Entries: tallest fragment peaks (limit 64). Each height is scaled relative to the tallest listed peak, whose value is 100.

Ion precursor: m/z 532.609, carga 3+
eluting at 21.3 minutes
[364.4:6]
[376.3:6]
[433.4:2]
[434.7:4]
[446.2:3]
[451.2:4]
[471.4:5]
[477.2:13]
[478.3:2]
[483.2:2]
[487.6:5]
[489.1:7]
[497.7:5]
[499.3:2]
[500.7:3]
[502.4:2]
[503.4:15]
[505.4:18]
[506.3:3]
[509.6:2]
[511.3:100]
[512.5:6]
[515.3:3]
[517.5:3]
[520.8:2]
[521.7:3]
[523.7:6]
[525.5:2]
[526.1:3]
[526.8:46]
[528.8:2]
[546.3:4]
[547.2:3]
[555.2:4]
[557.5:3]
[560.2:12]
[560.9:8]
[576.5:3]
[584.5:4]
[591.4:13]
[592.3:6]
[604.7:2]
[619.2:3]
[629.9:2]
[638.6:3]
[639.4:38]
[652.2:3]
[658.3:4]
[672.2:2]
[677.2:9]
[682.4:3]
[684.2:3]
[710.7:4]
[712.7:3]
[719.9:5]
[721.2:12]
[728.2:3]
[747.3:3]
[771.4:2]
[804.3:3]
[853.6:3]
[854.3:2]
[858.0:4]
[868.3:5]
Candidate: [+229.1629]-QM[+15.9949]MTMHNTK[+229.1629] (about even, 55%); else [+229.1629]-QMMTM[+15.9949]HNTK[+229.1629] (less likely, 25%); else [+229.1629]-QMM[+15.9949]TMHNTK[+229.1629] (less likely, 15%)
Source protein: ATP synthase F(0) complex subunit a (MT-ATP6, P00846)
Annotated peaks, taking the likeliest candidate: {"376.3": "y1", "591.4": "y3", "505.4": "b2", "868.3": "b5", "503.4": "b6++", "560.2": "b7++", "477.2": "y2 or a2", "526.8": "precursor-H2O+++", "506.3": "b2 13C", "592.3": "y3 13C"}

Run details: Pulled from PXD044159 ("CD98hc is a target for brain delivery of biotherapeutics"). Origin (species): Homo sapiens. The peptides come from proteins digested with trypsin. MS2 spectra: CID, acquired on Orbitrap Fusion. Fragment m/z values are accurate only to about 0.5.